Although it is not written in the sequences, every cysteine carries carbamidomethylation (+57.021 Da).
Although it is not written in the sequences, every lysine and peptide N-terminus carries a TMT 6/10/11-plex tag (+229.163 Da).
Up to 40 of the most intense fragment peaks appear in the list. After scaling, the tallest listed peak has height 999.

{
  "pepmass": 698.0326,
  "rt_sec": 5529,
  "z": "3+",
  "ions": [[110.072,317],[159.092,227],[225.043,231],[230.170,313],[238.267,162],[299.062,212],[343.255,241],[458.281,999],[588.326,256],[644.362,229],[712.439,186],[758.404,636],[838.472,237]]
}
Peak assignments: 588.33 [y4+]; 838.47 [y6+]; 343.26 [b1+]; 458.28 [b2+]; 644.36 [b3+]; 758.40 [b4+]; 110.07 [immonium H]; 159.09 [immonium W]; 230.17 [intact tag]
Proposed peptides:
1. IDWNQPAEAIHNWIR [90%]
Monoisotopic mass: 2091.0853 Da | Precursor mass error: -4.5 ppm | Bond coverage: 6 of 14 | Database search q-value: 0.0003 | Species: Danio rerio | Residues whose order the peaks leave open: Q5-A9, I10-H11, N12-R15

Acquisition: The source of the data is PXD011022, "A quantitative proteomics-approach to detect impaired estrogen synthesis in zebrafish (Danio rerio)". In terms of species, the sample is from Danio rerio. Sample details: material: liver; time: 21 days exposure. Cleaved with trypsin. Run on Q Exactive.